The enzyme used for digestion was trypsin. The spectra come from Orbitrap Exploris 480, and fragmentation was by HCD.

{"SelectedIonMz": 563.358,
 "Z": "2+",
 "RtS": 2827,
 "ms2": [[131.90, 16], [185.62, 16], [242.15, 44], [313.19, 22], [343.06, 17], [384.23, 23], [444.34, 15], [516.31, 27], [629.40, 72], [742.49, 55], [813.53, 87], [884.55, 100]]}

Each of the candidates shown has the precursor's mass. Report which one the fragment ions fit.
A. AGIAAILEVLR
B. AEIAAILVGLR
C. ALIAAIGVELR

AGIAAILEVLR, candidate A. b and y ions that find a matching peak: 8 for A, 0 for B and 1 for C.

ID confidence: 99%
Annotation:
- b_3, 242.15
- b_4, 313.19
- b_5, 384.23
- y_4, 516.31
- y_5, 629.40
- y_6, 742.49
- y_7, 813.53
- y_8, 884.55